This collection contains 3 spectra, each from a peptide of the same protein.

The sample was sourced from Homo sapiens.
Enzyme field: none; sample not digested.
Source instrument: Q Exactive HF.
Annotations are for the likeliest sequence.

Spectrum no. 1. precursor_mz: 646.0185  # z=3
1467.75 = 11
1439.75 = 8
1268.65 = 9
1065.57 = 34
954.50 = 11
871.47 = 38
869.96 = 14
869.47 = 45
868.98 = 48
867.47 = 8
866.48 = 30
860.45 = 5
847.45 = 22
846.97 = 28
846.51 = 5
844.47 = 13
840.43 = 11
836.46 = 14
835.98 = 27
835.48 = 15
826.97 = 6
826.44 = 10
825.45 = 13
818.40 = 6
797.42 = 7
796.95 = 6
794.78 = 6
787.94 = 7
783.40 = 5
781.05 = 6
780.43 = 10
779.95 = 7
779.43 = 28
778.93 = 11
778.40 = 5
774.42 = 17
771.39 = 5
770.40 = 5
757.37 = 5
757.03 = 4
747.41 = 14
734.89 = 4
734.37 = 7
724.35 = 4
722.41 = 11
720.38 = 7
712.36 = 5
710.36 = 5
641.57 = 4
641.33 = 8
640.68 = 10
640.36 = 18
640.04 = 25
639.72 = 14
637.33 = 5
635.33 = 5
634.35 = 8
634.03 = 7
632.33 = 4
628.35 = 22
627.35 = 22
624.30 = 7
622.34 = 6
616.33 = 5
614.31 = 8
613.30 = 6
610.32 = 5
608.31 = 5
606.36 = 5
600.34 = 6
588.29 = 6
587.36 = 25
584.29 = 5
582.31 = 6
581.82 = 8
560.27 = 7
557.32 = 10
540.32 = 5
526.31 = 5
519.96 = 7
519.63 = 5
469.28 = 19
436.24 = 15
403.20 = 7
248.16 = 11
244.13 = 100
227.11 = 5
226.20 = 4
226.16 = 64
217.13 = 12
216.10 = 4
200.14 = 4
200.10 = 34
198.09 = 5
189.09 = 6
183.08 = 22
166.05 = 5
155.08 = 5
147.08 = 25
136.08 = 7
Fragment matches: 147.08 -> y1, 183.08 -> b2-17, 200.10 -> b2, 227.11 -> y2-17, 244.13 -> y2, 403.20 -> PFSA internal, 436.24 -> y8^2, 469.28 -> y4, 540.32 -> y5, 581.82 -> b12^2, 610.32 -> y6-17, 622.34 -> y18^3, 627.35 -> y6, 734.37 -> b15^2, 757.37 -> y7-17, 774.42 -> y7, 783.40 -> b8, 787.94 -> y15-18^2, 796.95 -> y15^2, 825.45 -> y16^2, 840.43 -> b9, 846.97 -> b17^2, 860.45 -> y17-17^2, 868.98 -> y17^2, 871.47 -> y8, 1065.57 -> b11, 1467.75 -> b15
Leading candidate: AQSGPVRSGPKPFSAPKPQ, 99%

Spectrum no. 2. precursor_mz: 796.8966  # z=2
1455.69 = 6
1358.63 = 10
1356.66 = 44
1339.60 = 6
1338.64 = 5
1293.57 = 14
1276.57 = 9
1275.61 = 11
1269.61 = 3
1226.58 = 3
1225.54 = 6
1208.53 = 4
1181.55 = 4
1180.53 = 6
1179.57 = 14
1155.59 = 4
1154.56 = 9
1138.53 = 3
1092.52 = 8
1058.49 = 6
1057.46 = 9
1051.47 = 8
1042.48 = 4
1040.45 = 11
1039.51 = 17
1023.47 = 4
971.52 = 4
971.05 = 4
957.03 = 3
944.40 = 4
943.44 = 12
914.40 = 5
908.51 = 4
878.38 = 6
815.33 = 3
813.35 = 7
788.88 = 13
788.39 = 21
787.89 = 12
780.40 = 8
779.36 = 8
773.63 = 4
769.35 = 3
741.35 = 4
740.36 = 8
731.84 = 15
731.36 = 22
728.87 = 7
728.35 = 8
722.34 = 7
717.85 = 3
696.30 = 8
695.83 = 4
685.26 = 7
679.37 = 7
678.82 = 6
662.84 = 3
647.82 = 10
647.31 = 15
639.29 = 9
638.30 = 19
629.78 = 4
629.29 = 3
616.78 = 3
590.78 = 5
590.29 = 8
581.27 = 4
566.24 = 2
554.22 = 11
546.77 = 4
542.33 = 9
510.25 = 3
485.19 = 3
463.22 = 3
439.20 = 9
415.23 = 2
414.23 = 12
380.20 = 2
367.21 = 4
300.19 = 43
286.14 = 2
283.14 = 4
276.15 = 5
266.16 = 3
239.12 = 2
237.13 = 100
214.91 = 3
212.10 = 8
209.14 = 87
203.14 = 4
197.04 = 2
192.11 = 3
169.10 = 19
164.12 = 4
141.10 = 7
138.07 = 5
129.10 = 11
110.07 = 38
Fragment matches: 110.07 -> imm. H, 141.10 -> PA-28 internal, 169.10 -> PA internal, 203.14 -> y2, 209.14 -> a2, 212.10 -> NP internal, 237.13 -> b2, 266.16 -> HK internal, 283.14 -> NPA internal, 300.19 -> y3, 367.21 -> KTH internal, 414.23 -> y4, 439.20 -> b4, 542.33 -> y5, 554.22 -> b5, 581.27 -> b10-18^2, 590.29 -> b10^2, 638.30 -> b11-18^2, 647.31 -> b11^2, 678.82 -> y12^2, 685.26 -> b6, 695.83 -> b12^2, 722.34 -> b13-18^2, 728.35 -> y13^2, 731.36 -> b13^2, 787.89 -> precursor-18^2, 788.39 -> precursor-17^2, 813.35 -> b7, 914.40 -> b8, 1023.47 -> a9, 1051.47 -> b9, 1179.57 -> b10, 1269.61 -> y11, 1275.61 -> b11-18, 1276.57 -> b11-17, 1338.64 -> y12-18, 1356.66 -> y12
Leading candidate: HVSDDMKTHKNPAL, 99%

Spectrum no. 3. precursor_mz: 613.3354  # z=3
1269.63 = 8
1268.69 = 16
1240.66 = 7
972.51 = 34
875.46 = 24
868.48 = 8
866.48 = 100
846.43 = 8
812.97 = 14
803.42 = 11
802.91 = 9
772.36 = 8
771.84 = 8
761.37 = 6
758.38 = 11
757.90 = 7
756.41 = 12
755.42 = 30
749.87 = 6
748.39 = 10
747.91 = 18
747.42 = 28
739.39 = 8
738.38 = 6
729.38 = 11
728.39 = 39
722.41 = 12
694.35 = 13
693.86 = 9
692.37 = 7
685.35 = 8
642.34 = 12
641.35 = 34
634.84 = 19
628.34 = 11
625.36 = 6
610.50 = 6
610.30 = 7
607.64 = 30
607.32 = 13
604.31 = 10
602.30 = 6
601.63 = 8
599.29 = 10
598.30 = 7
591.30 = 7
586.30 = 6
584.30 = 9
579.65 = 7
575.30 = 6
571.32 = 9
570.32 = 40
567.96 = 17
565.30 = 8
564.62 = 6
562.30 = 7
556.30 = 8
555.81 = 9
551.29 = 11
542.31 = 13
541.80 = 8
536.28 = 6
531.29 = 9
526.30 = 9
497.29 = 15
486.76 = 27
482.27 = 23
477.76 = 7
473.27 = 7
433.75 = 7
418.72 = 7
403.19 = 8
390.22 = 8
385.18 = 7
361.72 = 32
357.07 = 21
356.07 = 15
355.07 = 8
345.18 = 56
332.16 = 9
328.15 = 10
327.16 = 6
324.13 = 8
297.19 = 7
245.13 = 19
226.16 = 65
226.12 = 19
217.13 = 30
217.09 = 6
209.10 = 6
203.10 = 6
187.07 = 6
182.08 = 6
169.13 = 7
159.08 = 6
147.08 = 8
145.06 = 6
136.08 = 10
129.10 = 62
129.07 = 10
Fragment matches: 145.06 -> b2, 297.19 -> APK internal, 327.16 -> y3-18, 328.15 -> y3-17, 332.16 -> PFS internal, 345.18 -> y3, 403.19 -> PFSA internal, 433.75 -> b9^2, 473.27 -> y4, 477.76 -> y9-18^2, 482.27 -> b10^2, 486.76 -> y9^2, 497.29 -> b5, 541.80 -> y10-18^2, 555.81 -> b11^2, 570.32 -> y5, 584.30 -> b6, 634.84 -> b13^2, 641.35 -> b7, 728.39 -> y7, 738.38 -> b8, 747.42 -> b15^2, 866.48 -> b9, 875.46 -> y8, 972.51 -> y9, 1268.69 -> b13
Leading candidate: SGPVRSGPKPFSAPKPQT, 99%

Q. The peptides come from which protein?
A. Adenylyl cyclase-associated protein 1 (CAP1, Q01518).

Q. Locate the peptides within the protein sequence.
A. HVSDDMKTHKNPAL (273-286), AQSGPVRSGPKPFSAPKPQ (288-306), SGPVRSGPKPFSAPKPQT (290-307).

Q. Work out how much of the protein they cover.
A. The covered part amounts to 34 of 475 residues (7%).